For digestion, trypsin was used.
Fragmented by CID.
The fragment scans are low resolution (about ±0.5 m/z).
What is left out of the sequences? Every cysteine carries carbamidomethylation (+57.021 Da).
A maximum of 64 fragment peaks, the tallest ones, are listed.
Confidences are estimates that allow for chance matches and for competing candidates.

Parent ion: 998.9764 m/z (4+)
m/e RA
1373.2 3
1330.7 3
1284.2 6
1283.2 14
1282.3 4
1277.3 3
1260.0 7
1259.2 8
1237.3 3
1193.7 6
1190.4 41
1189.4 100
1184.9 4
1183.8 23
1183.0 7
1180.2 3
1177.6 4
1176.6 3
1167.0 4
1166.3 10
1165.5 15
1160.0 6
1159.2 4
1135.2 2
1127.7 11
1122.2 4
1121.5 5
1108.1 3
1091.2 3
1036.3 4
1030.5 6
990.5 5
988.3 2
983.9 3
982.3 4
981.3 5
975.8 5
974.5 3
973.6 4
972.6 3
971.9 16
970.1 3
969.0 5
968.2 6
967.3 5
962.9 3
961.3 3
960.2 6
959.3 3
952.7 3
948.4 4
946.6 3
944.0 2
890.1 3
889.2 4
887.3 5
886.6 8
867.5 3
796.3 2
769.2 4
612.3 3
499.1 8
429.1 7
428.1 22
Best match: (+27.99)-DAPMFVVGVNEHEYKSDLNIVSNASCTTNCLAPLAK
Probability correct: 0.45
Alternatives: anything else - 0.55
Neutral mass: 3991.876 Da
Fragment annotation:
y4: 428.1
y4 iso1: 429.1
y5: 499.1
y6: 612.3
y18++: 967.3
b30+++: 1127.7
b31+++: 1165.5
y22++ or b32+++: 1189.4
b35+++: 1283.2